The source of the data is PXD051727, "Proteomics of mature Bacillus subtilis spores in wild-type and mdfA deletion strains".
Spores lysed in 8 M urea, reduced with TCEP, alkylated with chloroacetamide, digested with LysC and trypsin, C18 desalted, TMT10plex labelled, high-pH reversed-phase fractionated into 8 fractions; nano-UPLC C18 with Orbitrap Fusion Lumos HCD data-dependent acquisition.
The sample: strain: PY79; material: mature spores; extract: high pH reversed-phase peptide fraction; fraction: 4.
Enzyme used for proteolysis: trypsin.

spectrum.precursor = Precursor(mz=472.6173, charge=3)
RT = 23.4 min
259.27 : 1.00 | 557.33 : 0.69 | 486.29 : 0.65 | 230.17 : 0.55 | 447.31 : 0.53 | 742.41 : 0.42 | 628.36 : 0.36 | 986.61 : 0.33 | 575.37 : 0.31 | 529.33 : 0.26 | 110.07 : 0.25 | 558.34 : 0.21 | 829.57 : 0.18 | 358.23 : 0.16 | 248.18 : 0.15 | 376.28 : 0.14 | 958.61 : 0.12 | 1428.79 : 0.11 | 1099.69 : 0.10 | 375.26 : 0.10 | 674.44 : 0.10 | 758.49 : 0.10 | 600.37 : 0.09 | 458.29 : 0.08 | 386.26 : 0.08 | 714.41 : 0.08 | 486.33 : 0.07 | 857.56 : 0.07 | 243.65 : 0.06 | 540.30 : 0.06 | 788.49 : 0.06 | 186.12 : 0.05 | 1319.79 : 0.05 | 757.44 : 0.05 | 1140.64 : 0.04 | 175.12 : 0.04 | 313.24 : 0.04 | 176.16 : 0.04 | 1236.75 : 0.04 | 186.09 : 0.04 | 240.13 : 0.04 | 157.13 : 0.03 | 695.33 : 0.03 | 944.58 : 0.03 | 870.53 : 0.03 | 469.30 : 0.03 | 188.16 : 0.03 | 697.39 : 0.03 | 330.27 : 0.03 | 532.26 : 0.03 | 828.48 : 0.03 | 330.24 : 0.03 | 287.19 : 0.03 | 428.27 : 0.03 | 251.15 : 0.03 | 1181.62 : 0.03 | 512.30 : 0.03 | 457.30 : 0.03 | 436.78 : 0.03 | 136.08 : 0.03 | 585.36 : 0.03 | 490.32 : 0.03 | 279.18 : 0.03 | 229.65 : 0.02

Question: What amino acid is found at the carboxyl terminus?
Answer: Alanine, A.

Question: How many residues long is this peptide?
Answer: Residue count: 10.

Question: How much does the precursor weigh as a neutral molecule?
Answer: 1414.830 Da, calculated as (m/z − 1.00728) × 3.

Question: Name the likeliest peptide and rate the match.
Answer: [TMT6plex]-GAQAANVQK[TMT6plex]A
Match probability: 0.99
Next best: none

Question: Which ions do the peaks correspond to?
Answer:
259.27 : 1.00 [?] | 557.33 : 0.69 [b4] | 486.29 : 0.65 [b3] | 230.17 : 0.55 [intact tag] | 447.31 : 0.53 [y2] | 742.41 : 0.42 [b6] | 628.36 : 0.36 [b5] | 986.61 : 0.33 [?] | 575.37 : 0.31 [y3] | 529.33 : 0.26 [a4] | 110.07 : 0.25 [?] | 558.34 : 0.21 [y3-NH3] | 829.57 : 0.18 [?] | 358.23 : 0.16 [b2] | 248.18 : 0.15 [?] | 376.28 : 0.14 [?] | 958.61 : 0.12 [?] | 1428.79 : 0.11 [?] | 1099.69 : 0.10 [?] | 375.26 : 0.10 [?] | 674.44 : 0.10 [y4] | 758.49 : 0.10 [?] | 600.37 : 0.09 [a5] | 458.29 : 0.08 [a3] | 386.26 : 0.08 [?] | 714.41 : 0.08 [a6] | 486.33 : 0.07 [int. QK[TMT6plex]] | 857.56 : 0.07 [?] | 243.65 : 0.06 [?] | 540.30 : 0.06 [b4-NH3] | 788.49 : 0.06 [y5] | 186.12 : 0.05 [?] | 1319.79 : 0.05 [?] | 757.44 : 0.05 [?] | 1140.64 : 0.04 [?] | 175.12 : 0.04 [?] | 313.24 : 0.04 [?] | 176.16 : 0.04 [?] | 1236.75 : 0.04 [?] | 186.09 : 0.04 [int. AN] | 240.13 : 0.04 [?] | 157.13 : 0.03 [?] | 695.33 : 0.03 [?] | 944.58 : 0.03 [?] | 870.53 : 0.03 [?] | 469.30 : 0.03 [?] | 188.16 : 0.03 [?] | 697.39 : 0.03 [?] | 330.27 : 0.03 [?] | 532.26 : 0.03 [?] | 828.48 : 0.03 [?] | 330.24 : 0.03 [a2] | 287.19 : 0.03 [b1] | 428.27 : 0.03 [?] | 251.15 : 0.03 [?] | 1181.62 : 0.03 [?] | 512.30 : 0.03 [?] | 457.30 : 0.03 [?] | 436.78 : 0.03 [?] | 136.08 : 0.03 [?] | 585.36 : 0.03 [?] | 490.32 : 0.03 [?] | 279.18 : 0.03 [?] | 229.65 : 0.02 [?]

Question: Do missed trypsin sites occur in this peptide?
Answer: Missed after K9; count 1.

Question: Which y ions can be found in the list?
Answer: y2, y3, y4 and y5.

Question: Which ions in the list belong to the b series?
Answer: b1, b2, b3, b4, b5 and b6.